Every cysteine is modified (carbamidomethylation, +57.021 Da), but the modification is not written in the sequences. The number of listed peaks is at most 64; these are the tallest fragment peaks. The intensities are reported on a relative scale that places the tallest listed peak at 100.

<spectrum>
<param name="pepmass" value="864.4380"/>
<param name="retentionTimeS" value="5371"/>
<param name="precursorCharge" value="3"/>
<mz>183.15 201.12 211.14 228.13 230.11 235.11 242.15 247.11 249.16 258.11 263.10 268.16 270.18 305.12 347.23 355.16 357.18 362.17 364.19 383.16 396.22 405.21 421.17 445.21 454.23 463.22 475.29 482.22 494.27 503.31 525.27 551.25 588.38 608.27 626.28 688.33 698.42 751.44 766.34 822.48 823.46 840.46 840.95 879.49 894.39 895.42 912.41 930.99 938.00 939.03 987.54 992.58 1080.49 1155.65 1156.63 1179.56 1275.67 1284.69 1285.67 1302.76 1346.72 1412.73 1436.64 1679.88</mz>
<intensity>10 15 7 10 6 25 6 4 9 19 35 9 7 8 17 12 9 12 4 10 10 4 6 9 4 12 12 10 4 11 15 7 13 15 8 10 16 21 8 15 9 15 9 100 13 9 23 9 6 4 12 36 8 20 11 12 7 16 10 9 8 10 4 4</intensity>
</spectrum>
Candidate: N[Deamidated]FVTYGTQPAVQEYLGAYLQSLK
ID confidence: very high, 99%
PTMs: deamidation on N1 | Precursor mass error: -1.3 ppm | Intensity explained: 72% | Bonds covered: 16 of 22 | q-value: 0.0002 | Source protein: Enoyl-CoA delta isomerase 1, mitochondrial (PSYICH_LOCUS3937, A0A9P0CJ71) | Precursor neutral mass: 2590.292 Da
Annotated peaks:
y8	879.49
y9	992.58
b2	263.10
a2	235.11
b8	912.41
y6	751.44
y10	1155.65
QE internal	258.11
y3	347.23
y11	1284.69
y15++	840.46
y7	822.48
VT internal	201.12
b5-H2O	608.27
PAVQE internal	525.27
b8-H2O	894.39
y5	588.38
b3	362.17
y4	475.29
b11	1179.56
b4	463.22
y12	1412.73
QPAV internal	396.22
PAVQEY internal	688.33
VQ internal	228.13
VQE internal	357.18
b4-H2O	445.21
PAV internal	268.16
b7-H2O	766.34
b5	626.28
b10	1080.49
LQ internal	242.15
TQ internal	230.11
b13	1436.64
VTY internal	364.19
YLQ internal	405.21
y15	1679.88

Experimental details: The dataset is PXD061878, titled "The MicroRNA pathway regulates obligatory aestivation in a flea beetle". The sample under study is from Psylliodes chrysocephalus. Recorded for this sample: material: whole body, adult females (pool of 4). Digest: trypsin. Mass spectrometer: Q Exactive. Fragmentation method: HCD.